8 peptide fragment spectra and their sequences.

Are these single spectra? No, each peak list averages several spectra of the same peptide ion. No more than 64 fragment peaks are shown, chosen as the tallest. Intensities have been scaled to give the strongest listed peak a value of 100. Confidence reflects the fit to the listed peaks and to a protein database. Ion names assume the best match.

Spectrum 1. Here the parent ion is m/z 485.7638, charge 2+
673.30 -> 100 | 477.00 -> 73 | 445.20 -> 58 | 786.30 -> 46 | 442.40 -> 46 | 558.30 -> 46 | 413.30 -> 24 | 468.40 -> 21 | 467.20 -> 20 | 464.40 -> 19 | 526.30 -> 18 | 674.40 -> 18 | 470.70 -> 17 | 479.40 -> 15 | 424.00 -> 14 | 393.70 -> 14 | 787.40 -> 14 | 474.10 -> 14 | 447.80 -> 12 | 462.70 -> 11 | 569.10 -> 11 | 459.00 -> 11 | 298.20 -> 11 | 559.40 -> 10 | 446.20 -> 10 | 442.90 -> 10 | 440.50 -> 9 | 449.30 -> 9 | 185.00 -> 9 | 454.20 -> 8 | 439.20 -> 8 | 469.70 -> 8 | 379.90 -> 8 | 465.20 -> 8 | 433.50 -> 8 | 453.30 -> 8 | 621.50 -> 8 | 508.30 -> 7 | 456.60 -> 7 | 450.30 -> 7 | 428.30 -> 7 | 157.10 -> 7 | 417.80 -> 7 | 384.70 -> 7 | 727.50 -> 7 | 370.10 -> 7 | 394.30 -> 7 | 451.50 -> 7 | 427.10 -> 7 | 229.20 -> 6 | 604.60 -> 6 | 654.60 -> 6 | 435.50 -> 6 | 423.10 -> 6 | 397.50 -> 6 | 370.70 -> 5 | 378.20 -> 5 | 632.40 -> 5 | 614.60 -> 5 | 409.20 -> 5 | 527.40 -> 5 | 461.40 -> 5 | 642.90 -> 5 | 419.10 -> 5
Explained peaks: a2 157.10, b2 185.00, b3 298.20, y7²⁺ 393.70, b4 413.30, y8²⁺ 442.40, y4 445.20, y4 iso1 446.20, parent-H2O²⁺ 477.00, b5-H2O 508.30, b5 526.30, b5 iso1 527.40, y5 558.30, y5 iso1 559.40, y6 673.30, y6 iso1 674.40, y7 786.30, y7 iso1 787.40
Leading candidate: SPIDLPNSK
Confidence in the match: 99%
Bond coverage: 5 of 8; Taxon: Schizosaccharomyces pombe; Residues the ladder does not order: P6-K9

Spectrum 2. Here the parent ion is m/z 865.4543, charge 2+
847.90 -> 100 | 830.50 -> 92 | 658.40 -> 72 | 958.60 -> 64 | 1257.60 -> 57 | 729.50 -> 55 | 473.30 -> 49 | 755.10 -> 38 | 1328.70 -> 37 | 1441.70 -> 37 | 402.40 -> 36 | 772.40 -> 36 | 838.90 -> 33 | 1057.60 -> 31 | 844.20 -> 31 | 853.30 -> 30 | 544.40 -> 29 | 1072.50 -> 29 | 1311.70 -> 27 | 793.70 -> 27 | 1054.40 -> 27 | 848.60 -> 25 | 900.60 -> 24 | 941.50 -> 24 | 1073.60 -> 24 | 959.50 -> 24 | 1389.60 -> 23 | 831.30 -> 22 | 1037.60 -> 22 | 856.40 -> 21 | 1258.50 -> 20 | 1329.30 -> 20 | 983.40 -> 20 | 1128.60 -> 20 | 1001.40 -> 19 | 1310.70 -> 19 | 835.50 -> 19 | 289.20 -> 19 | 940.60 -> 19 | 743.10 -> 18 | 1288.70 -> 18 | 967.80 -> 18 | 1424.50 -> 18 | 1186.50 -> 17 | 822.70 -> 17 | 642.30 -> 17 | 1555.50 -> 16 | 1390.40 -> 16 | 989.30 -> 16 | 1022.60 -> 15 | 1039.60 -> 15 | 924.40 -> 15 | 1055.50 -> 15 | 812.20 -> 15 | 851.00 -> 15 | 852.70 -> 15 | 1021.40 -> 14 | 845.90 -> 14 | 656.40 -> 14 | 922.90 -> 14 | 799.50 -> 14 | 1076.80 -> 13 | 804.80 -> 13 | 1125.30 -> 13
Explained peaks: y2 289.20, y3 402.40, y4 473.30, y5 544.40, b6-NH3 656.40, y6 658.40, y7 729.50, b7 772.40, y8 830.50, parent-H2O²⁺ 856.40, b8 900.60, y9-H2O 940.60, y9-NH3 941.50, y9 958.60, y9 iso1 959.50, b9-H2O 983.40, b9 1001.40, y10-H2O 1039.60, y10 1057.60, b10 1072.50, b10 iso1 1073.60, y11 1128.60, b11 1186.50, b12 1257.60, b12 iso1 1258.50, y12 1288.70, b13-H2O 1310.70, b13-NH3 1311.70, b13 1328.70, y13 1389.60, y13 iso1 1390.40, b14 1441.70
Leading candidate: NLLTC(cam)AVQTANAALNR
Confidence in the match: 99%
Bond coverage: 12 of 15; Taxon: Schizosaccharomyces pombe; Residues the ladder does not order: N1-L3, N15-R16

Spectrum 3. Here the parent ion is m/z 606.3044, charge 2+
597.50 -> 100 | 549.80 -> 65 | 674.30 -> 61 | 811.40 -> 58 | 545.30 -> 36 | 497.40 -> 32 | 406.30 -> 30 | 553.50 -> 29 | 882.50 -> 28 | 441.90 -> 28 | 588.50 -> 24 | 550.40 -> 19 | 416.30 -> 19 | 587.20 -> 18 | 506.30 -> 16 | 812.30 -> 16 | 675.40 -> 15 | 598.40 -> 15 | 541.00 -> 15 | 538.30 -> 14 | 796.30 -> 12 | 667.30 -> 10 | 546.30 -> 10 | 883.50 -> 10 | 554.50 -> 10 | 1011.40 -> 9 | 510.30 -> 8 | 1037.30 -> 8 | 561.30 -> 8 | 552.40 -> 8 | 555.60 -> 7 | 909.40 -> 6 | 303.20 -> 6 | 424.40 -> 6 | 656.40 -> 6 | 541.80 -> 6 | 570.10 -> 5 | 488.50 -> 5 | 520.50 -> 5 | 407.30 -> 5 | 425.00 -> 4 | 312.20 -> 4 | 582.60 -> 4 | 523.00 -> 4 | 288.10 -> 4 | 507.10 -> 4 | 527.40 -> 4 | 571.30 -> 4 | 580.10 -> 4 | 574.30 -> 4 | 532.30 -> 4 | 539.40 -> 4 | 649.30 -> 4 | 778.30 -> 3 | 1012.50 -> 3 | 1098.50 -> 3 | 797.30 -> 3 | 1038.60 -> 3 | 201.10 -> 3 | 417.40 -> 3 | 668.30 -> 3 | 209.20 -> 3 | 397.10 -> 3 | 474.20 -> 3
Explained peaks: b2 201.10, y2 303.20, b3-H2O 312.20, y6²⁺ 406.30, y3 416.30, y3 iso1 417.40, y7²⁺ 441.90, y8-H2O²⁺ 497.40, y8²⁺ 506.30, a5 or b9-H2O²⁺ 510.30, b5 538.30, b5 iso1 539.40, y9-H2O²⁺ 541.00, y4 545.30, y4 iso1 546.30, y9²⁺ 549.80, parent-H2O²⁺ 597.50, b6-H2O 649.30, y5-H2O 656.40, b6 667.30, b6 iso1 668.30, y5 674.30, y5 iso1 675.40, b7-H2O 778.30, b7 796.30, b7 iso1 797.30, y6 811.40, y6 iso1 812.30, y7 882.50, y7 iso1 883.50, b8 909.40, y8 1011.40, y8 iso1 1012.50, y9 1098.50
Leading candidate: ISEAHEELQR
Confidence in the match: 99%
Bond coverage: 8 of 9; Taxon: Schizosaccharomyces pombe; Residues the ladder does not order: Q9-R10

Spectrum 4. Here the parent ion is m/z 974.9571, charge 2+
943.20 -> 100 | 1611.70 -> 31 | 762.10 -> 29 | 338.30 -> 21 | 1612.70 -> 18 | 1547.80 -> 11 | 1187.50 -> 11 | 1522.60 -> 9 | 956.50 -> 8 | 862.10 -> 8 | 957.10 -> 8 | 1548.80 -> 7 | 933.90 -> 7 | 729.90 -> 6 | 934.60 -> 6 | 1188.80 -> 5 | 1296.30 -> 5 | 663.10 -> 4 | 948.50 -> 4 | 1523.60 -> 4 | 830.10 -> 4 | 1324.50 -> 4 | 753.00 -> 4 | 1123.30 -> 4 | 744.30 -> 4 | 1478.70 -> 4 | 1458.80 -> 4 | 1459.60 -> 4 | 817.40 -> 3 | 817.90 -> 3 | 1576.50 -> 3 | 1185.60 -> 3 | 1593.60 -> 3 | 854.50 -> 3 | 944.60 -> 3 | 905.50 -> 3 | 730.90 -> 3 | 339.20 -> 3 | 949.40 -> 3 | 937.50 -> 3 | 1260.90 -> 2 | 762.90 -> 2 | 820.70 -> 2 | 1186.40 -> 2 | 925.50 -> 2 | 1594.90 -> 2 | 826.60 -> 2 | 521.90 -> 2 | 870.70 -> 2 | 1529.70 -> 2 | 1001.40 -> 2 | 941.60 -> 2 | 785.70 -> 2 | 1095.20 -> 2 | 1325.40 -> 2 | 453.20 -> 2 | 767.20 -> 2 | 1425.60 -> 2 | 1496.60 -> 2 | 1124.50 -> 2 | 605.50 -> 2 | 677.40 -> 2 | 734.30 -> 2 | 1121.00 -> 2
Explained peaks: y2 338.30, y3 453.20, b7-H2O 744.30, y13²⁺ or b7 762.10, y14²⁺ 826.60, y7 854.50, y15²⁺ 862.10, b9 948.50, b9 iso1 949.40, y10 1187.50, y11 1324.50, y11 iso1 1325.40, b14-H2O 1478.70, b14 1496.60, y13 1522.60, y13 iso1 1523.60, b15-H2O 1593.60, b15 1611.70, b15 iso1 1612.70
Leading candidate: LLAEPTHGEM(ox)SNSIDYR
Confidence in the match: 99%
Bond coverage: 9 of 16; Taxon: Schizosaccharomyces pombe; Residues the ladder does not order: P5-T6, G8-E9, S11-I14, Y16-R17

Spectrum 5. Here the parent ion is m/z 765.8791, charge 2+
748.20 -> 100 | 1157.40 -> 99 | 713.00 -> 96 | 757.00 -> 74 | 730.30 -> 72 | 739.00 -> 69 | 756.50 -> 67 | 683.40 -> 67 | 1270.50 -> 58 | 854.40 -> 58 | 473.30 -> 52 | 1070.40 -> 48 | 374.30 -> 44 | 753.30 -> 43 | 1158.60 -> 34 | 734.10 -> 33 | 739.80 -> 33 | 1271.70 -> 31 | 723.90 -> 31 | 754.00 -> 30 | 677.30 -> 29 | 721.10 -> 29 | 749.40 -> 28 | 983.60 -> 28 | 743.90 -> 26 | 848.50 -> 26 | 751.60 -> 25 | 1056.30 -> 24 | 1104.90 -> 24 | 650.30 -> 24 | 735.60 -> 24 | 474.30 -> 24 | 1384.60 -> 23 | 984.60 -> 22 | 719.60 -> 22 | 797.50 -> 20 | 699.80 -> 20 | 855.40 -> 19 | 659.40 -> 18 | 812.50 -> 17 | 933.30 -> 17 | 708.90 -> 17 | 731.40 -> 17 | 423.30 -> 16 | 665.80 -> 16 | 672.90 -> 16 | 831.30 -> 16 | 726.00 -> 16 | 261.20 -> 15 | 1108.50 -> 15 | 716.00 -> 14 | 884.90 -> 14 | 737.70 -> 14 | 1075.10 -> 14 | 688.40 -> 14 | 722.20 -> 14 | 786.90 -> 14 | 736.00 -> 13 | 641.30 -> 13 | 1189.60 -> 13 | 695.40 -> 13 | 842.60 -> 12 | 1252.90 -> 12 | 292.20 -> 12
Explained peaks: b2 261.20, b3 374.30, y3 423.30, b6-H2O 659.40, b6 677.30, y5 683.40, b7 734.10, parent-H2O²⁺ 757.00, y6 797.50, b8-NH3 831.30, b8 848.50, y7 854.40, y7 iso1 855.40, y8 983.60, y9 1070.40, b10 1108.50, y10 1157.40, y10 iso1 1158.60, y11 1270.50, y11 iso1 1271.70, b12 1384.60
Leading candidate: M(ox)ILSSEGNPYYLK
Confidence in the match: 99%
Bond coverage: 9 of 12; Taxon: Schizosaccharomyces pombe; Residues the ladder does not order: M1-I2, P9-Y10, Y11-L12

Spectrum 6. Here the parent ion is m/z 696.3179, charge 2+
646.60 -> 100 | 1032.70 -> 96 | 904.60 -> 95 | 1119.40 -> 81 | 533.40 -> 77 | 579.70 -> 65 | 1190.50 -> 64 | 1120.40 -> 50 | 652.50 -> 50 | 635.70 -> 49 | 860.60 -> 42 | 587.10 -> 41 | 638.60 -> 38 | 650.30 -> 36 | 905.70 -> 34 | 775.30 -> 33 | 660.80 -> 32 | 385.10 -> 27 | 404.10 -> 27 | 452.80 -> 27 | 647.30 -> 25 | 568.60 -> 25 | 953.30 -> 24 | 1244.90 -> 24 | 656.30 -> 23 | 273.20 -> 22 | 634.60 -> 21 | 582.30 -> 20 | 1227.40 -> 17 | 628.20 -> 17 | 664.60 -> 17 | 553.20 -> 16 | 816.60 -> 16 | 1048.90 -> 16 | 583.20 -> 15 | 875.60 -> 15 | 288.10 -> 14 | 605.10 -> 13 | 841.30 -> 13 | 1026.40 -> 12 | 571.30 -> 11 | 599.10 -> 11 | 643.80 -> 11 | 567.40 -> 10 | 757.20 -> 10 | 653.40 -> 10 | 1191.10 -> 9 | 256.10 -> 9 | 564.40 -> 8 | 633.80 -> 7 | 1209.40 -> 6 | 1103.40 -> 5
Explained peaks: b3-NH3 256.10, b3 273.20, y4 404.10, y8²⁺ 452.80, y5 533.40, y6 646.60, y7 775.30, b8-H2O 841.30, y8 904.60, y8 iso1 905.70, y9 1032.70, b10 1103.40, y10 1119.40, y10 iso1 1120.40, y11 1190.50
Leading candidate: SNASQEEIEDAAK
Confidence in the match: 99%
Bond coverage: 9 of 12; Taxon: Schizosaccharomyces pombe; Residues the ladder does not order: S1-N2, A11-K13

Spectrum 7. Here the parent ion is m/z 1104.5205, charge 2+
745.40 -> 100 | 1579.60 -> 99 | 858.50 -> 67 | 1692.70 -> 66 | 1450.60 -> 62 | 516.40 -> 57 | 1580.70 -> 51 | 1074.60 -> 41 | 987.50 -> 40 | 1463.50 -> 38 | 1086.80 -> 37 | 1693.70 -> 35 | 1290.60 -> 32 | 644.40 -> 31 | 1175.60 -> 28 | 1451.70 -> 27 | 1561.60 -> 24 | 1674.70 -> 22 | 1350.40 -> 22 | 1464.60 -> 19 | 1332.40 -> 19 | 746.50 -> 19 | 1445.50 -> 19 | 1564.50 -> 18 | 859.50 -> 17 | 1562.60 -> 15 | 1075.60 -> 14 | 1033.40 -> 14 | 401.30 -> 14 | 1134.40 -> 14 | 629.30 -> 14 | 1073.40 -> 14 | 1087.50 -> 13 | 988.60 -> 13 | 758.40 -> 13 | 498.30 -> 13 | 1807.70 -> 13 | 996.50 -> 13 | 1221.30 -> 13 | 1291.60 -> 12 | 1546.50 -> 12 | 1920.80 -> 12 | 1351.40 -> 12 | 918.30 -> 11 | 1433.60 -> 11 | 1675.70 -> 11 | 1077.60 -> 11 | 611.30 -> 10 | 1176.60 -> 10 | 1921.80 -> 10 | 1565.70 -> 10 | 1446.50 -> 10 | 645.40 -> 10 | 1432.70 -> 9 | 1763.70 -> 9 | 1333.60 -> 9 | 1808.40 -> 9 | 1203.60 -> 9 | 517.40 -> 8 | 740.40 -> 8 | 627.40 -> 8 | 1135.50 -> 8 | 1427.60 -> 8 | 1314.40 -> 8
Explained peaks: y3 401.30, b5-H2O or y4-H2O 498.30, y4 516.40, y4 iso1 517.40, b6-H2O 611.30, y5-NH3 627.40, b6 629.30, y5 644.40, y5 iso1 645.40, b7-H2O 740.40, y6 745.40, y6 iso1 746.50, b7 758.40, y7 858.50, y7 iso1 859.50, b8 918.30, y8 987.50, y8 iso1 988.60, y17²⁺ 996.50, b9 1033.40, y9 1074.60, y9 iso1 1075.60, b10 1134.40, b10 iso1 1135.50, y10 1175.60, y10 iso1 1176.60, b11 1221.30, y11 1290.60, y11 iso1 1291.60, b12-H2O 1332.40, b12-H2O iso1 1333.60, b12 1350.40, b12 iso1 1351.40, y12-H2O 1432.70, y12-NH3 1433.60, b13-H2O 1445.50, b13-H2O iso1 1446.50, y12 1450.60, y12 iso1 1451.70, b13 1463.50, b13 iso1 1464.60, b14-H2O 1546.50, y13-H2O 1561.60, y13-H2O iso1 1562.60, b14 1564.50, b14 iso1 1565.70, y13 1579.60, y13 iso1 1580.70, b15-H2O or y14-H2O 1674.70, y14 or b15 1692.70, y15 1763.70, b16 1807.70, b17 1920.80, b17 iso1 1921.80
Leading candidate: SEIDAIEC(cam)DTSELTQDLLR
Confidence in the match: 99%
Bond coverage: 14 of 18; Taxon: Schizosaccharomyces pombe; Residues the ladder does not order: S1-E2, I3-D4, A5-I6, L18-R19

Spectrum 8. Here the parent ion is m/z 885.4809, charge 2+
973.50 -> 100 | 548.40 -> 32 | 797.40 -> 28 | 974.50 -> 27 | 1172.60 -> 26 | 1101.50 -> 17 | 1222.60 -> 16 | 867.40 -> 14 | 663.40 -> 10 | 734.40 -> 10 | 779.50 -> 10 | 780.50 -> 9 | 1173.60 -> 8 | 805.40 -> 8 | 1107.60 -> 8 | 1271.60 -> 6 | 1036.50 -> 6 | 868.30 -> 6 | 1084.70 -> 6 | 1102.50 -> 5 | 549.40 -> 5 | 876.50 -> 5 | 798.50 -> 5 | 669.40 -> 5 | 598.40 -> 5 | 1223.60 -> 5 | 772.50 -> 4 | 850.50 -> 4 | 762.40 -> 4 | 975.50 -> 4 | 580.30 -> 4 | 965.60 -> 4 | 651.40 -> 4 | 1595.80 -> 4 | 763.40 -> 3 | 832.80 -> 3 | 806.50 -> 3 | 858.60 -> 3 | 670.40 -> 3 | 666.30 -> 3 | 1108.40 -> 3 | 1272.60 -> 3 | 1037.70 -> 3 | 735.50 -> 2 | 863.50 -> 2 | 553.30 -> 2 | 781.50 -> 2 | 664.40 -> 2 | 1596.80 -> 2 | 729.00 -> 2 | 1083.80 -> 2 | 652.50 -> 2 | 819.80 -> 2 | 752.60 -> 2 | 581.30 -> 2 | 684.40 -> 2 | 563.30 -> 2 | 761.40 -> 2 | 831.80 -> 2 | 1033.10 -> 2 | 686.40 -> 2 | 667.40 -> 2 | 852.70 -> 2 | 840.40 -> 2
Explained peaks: y4 548.40, y4 iso1 549.40, b6-H2O 580.30, b6 598.40, b7-H2O 651.40, y5 663.40, y5 iso1 664.40, b7 669.40, b7 iso1 670.40, y14²⁺ 729.00, y6 734.40, y6 iso1 735.50, y15²⁺ 772.50, b8-H2O 779.50, b8 797.40, b8 iso1 798.50, y7 805.40, y7 iso1 806.50, b10 965.60, y9 973.50, y9 iso1 974.50, b11 1036.50, b11 iso1 1037.70, y10 1101.50, y10 iso1 1102.50, b12 1107.60, b12 iso1 1108.40, y11 1172.60, y11 iso1 1173.60, b13 1222.60, b13 iso1 1223.60, y12 1271.60, y12 iso1 1272.60, b16 1595.80, b16 iso1 1596.80
Leading candidate: LLSGQVAQPAAADPLYR
Confidence in the match: 99%
Bond coverage: 11 of 16; Taxon: Schizosaccharomyces pombe; Residues the ladder does not order: G4-Q5, P9-A10, P14-Y16

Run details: The sample was taken from Schizosaccharomyces pombe. Method used for fragmentation: CID. Fragment m/z values are accurate only to about 0.5.